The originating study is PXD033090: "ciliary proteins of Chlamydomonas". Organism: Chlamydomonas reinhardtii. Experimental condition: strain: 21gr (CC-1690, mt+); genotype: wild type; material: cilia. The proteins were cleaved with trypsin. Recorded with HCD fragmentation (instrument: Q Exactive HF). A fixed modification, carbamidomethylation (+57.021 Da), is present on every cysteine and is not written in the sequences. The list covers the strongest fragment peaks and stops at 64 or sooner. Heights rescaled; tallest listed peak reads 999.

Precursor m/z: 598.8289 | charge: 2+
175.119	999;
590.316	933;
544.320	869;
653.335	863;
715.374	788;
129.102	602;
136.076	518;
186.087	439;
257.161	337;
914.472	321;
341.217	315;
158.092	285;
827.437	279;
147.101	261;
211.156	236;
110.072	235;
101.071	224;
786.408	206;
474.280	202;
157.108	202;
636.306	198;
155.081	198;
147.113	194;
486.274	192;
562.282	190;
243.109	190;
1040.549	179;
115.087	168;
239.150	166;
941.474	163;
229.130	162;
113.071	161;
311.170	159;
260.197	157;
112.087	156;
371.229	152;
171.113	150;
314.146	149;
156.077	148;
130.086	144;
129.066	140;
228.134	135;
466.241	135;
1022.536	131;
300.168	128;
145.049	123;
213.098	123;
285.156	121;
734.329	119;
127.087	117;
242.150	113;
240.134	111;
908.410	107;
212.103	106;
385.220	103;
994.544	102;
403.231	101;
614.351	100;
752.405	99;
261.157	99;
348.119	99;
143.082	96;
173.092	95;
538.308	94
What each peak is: y1+ +R = 175.119 | y5+ = 544.320 | y8+ +PAD = 827.437 | y9+ +N = 941.474 | y10+ +V = 1040.549 | b5+ = 538.308 | b6+ +D = 653.335 | b7+ +V = 752.405 | b10+ +QAA = 1022.536 | y1-H2O+ = 157.108 | y1-NH3+ = 158.092 | y2-NH3+ = 229.130 | y3-NH3+ = 300.168 | b2-NH3+ = 239.150 | b6-NH3+ = 636.306 | a10+ = 994.544 | precursor-NH3++ = 590.316 | internal-VNP = 311.170 | imm. Q = 101.071 | imm. R-NH3 = 112.087
Best candidate: RVNPADVQAAR - secure, 99%
Calculated mass: 1195.6422 Da | Bond coverage: 7 of 10 | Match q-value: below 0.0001 | From protein: Dynein regulatory complex subunit 3 (DRC3, A8IVX2) | Protein positions: 194-204 | Organism: Chlamydomonas reinhardtii